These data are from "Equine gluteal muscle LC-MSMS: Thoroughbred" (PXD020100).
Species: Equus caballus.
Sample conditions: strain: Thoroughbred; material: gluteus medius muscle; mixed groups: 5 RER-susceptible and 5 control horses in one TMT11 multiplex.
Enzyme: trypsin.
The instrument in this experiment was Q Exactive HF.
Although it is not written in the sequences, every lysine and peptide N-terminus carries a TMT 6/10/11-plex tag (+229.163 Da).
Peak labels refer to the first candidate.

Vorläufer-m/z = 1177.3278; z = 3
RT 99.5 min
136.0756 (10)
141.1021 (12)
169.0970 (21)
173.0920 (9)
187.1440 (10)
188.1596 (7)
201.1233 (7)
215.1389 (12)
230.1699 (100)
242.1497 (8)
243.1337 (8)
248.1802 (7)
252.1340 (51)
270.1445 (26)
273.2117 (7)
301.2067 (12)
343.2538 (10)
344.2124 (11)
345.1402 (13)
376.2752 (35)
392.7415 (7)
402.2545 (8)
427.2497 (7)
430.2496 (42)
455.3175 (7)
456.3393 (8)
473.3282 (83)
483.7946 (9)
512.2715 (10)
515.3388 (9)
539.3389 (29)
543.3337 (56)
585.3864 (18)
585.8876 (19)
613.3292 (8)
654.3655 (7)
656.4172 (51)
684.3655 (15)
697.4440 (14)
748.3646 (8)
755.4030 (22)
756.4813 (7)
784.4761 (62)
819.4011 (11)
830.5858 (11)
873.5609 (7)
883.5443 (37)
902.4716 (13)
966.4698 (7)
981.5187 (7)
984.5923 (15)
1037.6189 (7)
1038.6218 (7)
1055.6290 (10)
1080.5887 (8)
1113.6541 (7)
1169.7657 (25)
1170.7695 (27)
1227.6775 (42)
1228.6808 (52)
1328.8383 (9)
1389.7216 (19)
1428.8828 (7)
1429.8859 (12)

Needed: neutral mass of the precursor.
The neutral mass is 3528.962 Da, from (m/z − 1.00728) × 3.

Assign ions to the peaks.
y1 376.2752, y2 473.3282, y3 830.5858, y6 1169.7657, y6(2+) 585.3864, y9 1428.8828, b1 301.2067, b2 430.2496, b3 543.3337, b4 656.4172, b5 784.4761, b6 883.5443, b7 984.5923, b8 1055.6290, b10 1227.6775, y2-H2O 455.3175, b8-H2O 1037.6189, a1 273.2117, a2 402.2545, a3 515.3388, a5 756.4813, int. PA-CO 141.1021, int. PA 169.0970, int. TA 173.0920, int. TL-CO 187.1440, int. VT 201.1233, int. TL 215.1389, int. IQ 242.1497, int. EL 243.1337, int. PAT-H2O 252.1340, int. PAT 270.1445, int. TAGD 345.1402, int. PATLE 512.2715, int. PELK 697.4440, Y immonium 136.0756, whole tag 230.1699, y6(2+) 13C 585.8876, b8-H2O 13C 1038.6218, y6 13C 1170.7695, b10 13C 1228.6808

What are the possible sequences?
1) AELIQVTAGDPATLEYTVTGTPELKPK (99%)

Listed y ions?
y1, y2, y3, y6 and y9.

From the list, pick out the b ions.
b1, b2, b3, b4, b5, b6, b7, b8 and b10.